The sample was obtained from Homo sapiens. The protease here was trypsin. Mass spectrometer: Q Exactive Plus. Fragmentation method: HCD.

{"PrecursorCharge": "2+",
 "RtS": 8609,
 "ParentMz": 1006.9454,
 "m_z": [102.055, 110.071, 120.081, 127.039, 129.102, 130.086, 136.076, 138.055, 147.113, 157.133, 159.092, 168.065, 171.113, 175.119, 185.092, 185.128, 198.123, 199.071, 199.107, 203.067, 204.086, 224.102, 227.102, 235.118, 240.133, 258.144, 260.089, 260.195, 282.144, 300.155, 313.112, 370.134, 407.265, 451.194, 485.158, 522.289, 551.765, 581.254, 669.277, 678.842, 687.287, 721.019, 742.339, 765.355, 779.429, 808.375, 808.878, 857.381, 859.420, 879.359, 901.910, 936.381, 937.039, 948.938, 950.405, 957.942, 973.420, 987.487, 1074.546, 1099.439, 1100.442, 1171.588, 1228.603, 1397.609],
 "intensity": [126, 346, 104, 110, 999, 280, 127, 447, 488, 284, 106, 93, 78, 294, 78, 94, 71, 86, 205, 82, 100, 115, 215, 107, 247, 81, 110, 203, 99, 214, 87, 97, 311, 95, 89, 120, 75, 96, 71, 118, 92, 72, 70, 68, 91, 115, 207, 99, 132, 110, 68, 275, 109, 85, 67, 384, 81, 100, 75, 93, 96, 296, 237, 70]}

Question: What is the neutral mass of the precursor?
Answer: The expression (m/z − 1.00728) × 2 evaluates to 2011.876 Da.

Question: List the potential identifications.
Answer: LADSGDGAGPS[+79.9663]PEEKDFLK
Confidence: 0.99

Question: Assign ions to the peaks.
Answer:
ion	m/z
imm. E	102.055
imm. F	120.081
y1-H2O	129.102
y1-NH3	130.086
y1	147.113
a2	157.133
b2	185.128
int DSG	260.089
y2	260.195
b3-H2O	282.144
b3	300.155
y3	407.265
y4	522.289
b8-H2O	669.277
y13-H3PO4^2	678.842
b8	687.287
y6	779.429
y16-H3PO4^2	808.375
y16-H3PO4^2 13C	808.878
y16^2	857.381
y18^2	950.405
precursor-H3PO4^2	957.942
y9-H3PO4	1074.546
y10-H3PO4	1171.588
y11-H3PO4	1228.603
y12	1397.609

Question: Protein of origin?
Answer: G-patch domain and KOW motifs-containing protein (GPKOW, Q92917), residues 32 to 50.

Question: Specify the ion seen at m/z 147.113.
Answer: m/z 147.113: y1, the last residue (K), charge 1+.

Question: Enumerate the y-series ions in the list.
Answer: y1, y2, y3, y4, y6, y12, y16 and y18.